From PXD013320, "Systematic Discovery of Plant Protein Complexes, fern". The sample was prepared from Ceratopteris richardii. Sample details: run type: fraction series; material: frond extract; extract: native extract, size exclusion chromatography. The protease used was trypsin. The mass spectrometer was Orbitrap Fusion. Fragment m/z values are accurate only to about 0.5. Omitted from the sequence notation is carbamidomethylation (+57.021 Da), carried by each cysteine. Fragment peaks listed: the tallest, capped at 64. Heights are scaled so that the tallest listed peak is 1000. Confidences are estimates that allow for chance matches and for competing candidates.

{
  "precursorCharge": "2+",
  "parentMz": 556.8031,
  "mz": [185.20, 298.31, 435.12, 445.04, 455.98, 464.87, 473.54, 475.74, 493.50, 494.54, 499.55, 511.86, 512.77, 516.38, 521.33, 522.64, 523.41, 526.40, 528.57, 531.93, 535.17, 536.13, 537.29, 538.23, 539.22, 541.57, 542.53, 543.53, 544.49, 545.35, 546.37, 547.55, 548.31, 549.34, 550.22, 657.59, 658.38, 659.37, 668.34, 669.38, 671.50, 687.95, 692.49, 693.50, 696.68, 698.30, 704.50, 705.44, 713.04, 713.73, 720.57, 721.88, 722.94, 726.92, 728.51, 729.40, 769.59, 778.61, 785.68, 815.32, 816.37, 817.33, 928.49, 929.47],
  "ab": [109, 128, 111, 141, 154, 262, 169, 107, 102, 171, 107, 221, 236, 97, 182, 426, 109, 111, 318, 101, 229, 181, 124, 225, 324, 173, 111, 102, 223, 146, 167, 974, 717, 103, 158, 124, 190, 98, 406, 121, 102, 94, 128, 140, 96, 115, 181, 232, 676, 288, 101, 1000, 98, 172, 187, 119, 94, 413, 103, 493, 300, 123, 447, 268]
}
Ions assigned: b2+ at 185.20 | b3+ at 298.31 | y8++ at 464.87 | y9++ at 521.33 | b5+ at 546.37 | prec-H2O++ at 547.55 | y6+ at 668.34 | y6+ M+1 at 669.38 | b6+ at 693.50 | y7+ at 815.32 | y7+ M+1 at 816.37 | y8+ at 928.49 | y8+ M+1 at 929.47
Assignment: ALLFTFTDGK (high, 99%)
Molecular formula: C53H81N11O15; Share of listed intensity explained: 28%; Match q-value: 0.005; From protein: PIFI-like Ig-like domain-containing protein (KP509_02G104100, A0A8T2V9C9); Measured neutral mass: 1111.592 Da; Specificity: one end was not made by the enzyme; Stretches of unproven order: T7-K10